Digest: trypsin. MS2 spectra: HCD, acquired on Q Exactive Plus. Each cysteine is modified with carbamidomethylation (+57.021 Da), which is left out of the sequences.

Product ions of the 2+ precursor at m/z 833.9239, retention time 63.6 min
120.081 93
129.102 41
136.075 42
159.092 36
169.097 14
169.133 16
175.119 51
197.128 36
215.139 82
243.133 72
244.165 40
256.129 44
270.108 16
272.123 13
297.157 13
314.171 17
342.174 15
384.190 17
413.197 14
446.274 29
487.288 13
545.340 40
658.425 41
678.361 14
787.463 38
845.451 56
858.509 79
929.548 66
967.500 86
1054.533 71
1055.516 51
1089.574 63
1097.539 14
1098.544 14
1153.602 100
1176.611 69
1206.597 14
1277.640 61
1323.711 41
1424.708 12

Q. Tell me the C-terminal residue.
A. Arginine, written R.

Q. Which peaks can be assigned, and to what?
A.
120.081: immonium F
215.139: a2
858.509: y8
243.133: b2
1176.611: y11
929.548: y9
1089.574: y10
1277.640: y12
175.119: y1
658.425: y6
545.340: y5
787.463: y7
446.274: y4
314.171: int AEI
272.123: int AAE
1424.708: y13

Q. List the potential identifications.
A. ELFTSCAAEIVGTLR (prob. 99%)

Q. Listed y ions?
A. y1, y4, y5, y6, y7, y8, y9, y10, y11, y12 and y13.